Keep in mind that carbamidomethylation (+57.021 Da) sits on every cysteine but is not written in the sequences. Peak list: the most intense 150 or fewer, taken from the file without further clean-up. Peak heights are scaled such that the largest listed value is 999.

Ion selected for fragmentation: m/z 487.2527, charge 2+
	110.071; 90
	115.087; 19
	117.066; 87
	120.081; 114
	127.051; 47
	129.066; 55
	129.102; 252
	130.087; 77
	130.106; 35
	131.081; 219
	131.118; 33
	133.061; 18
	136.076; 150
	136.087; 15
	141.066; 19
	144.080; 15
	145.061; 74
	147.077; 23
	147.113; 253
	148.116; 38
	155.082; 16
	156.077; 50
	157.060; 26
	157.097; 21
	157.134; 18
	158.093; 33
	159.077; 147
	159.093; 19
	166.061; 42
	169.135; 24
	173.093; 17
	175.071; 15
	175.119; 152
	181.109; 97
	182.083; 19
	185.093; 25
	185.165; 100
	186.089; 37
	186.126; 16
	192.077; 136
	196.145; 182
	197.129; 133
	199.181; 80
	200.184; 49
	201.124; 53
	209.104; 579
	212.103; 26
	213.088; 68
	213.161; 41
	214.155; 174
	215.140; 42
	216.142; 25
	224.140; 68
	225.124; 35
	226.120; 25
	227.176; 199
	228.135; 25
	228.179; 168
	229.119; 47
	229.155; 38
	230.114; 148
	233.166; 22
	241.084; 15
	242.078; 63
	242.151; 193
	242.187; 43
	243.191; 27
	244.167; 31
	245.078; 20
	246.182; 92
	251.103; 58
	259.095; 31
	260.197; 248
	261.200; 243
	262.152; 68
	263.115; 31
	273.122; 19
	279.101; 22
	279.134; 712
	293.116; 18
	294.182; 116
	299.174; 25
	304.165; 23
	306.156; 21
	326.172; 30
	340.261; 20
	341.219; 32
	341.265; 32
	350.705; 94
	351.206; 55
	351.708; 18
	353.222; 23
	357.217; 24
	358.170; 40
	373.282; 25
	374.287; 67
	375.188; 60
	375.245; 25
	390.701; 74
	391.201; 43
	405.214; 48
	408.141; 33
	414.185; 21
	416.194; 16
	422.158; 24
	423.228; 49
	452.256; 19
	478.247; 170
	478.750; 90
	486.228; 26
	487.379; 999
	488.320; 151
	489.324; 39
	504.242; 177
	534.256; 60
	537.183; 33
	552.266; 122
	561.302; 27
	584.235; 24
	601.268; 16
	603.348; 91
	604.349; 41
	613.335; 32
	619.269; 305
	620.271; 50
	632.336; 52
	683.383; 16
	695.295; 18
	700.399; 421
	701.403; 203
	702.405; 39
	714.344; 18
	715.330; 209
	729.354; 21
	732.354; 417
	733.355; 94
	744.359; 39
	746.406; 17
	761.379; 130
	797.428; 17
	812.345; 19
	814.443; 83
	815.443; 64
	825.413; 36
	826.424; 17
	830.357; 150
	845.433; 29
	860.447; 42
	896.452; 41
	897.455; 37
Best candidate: QILDEAER
Probability correct: 99%
Intensity explained: 19%
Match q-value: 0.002
Neutral mass: 972.491 Da
Stretches of unproven order: E5-A6
Fragment assignments: 158.093 is y1-NH3, 175.119 is y1, 214.155 is a2, 224.140 is b2-H2O, 225.124 is b2-NH3, 242.151 is b2, 304.165 is y2, 358.170 is y3-NH3, 423.228 is y7++, 452.256 is b4-H2O, 478.247 is parent-H2O++, 478.750 is parent-H2O++ isotope, 486.228 is y4-H2O, 504.242 is y4, 619.269 is y5, 620.271 is y5 isotope, 714.344 is y6-H2O, 715.330 is y6-NH3, 732.354 is y6, 733.355 is y6 isotope, 845.433 is y7

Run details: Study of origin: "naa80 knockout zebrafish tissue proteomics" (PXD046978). The sample analysed here came from Danio rerio. The sample: material: gut; genotype: wild type. Proteolysis was carried out with trypsin. Instrument and fragmentation method: Orbitrap Exploris 480, HCD.